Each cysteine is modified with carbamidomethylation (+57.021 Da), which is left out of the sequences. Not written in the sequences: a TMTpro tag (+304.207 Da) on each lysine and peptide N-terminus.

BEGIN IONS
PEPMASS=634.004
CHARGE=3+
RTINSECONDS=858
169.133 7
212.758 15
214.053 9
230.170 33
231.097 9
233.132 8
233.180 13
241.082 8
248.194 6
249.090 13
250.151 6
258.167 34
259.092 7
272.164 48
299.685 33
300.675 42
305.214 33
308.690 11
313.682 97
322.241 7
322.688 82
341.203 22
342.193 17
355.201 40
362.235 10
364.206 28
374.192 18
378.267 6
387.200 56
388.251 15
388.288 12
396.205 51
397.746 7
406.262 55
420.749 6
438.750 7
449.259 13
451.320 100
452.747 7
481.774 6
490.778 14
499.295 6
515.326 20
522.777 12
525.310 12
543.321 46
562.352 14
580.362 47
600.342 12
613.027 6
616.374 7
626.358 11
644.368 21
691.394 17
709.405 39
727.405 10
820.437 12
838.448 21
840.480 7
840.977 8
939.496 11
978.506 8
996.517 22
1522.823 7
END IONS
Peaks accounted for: y1 = 451.320, b3-H2O++ = 313.682, b3++ = 322.688, b4-H2O++ = 387.200, b1 = 406.262, b4++ = 396.205, b2++ = 272.164, y2 = 580.362, b2 = 543.321, y3 = 709.405, tag ion = 305.214, y6 = 996.517, y4 = 838.448, b3 = 644.368, a2 = 515.326, y3-H2O = 691.394, y2-H2O = 562.352, int. TM(+15.99) = 249.090, b2-H2O = 525.310, y4-H2O = 820.437, b7-H2O++ = 522.777, b3-H2O = 626.358, y5 = 939.496, b4-CH4SO = 727.405, int. TE = 231.097, y6-H2O = 978.506, int. EE-H2O = 241.082, b5++ = 452.747, a3 = 616.374, int. EE = 259.092, a1 = 378.267
Sequence: THTM(+15.99)LGTEEEK (99%)
Modifications: oxidation on M4
Formula: C68[13C]14H136N16[15N]4O28S
Calculated monoisotopic mass: 1898.9905 Da
Explained intensity: 65%
Bonds covered: 10 of 10
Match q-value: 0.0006
Measured neutral mass: 1898.990 Da
Order not fixed by the main ion series: none

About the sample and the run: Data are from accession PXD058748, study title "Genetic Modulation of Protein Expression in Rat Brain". Sample origin: Rattus norvegicus. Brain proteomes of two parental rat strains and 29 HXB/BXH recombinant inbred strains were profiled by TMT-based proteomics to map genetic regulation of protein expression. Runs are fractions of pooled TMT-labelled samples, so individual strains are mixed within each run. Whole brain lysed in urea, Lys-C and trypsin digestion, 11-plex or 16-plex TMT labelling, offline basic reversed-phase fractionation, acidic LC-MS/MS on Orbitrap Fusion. The sample: material: whole brain. The proteins were cleaved with trypsin. For these measurements the instrument was Orbitrap Fusion and fragmentation was done by HCD.